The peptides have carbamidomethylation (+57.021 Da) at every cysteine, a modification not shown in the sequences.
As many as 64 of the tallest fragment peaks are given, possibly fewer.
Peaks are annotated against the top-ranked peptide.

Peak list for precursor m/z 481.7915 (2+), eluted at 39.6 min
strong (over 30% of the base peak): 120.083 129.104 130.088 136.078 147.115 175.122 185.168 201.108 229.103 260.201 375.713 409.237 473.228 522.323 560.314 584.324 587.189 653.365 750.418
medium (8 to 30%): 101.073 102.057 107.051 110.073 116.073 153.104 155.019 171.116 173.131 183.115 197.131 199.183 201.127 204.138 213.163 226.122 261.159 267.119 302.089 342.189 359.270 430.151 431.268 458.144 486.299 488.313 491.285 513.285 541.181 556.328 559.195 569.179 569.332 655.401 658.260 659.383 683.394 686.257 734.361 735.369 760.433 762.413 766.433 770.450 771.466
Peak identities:
175.12: y1 +R
409.24: y3 +PH
522.32: y4 +I
653.37: y5 +M
750.42: y6 +P
375.71: y6²⁺
213.16: b2 +VI
770.45: b7-H2O
185.17: a2
342.19: int(IPM)
110.07: Imm-H
Proposed sequence: VIPMIPHR - 0.95
Explained intensity: 29%
Precursor neutral mass: 961.568 Da
Probable co-eluting peptide: ARLDGAVTVEGLNK, 3+, precursor 481.61. Ions: y1 147.12, y2 261.16, y4 431.27, b5 513.29, y5 560.31, b6 584.32, y6 659.38, b7 683.39, y7 760.43

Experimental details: Digestion protease: trypsin. Recorded with HCD fragmentation (instrument: Q Exactive HF-X).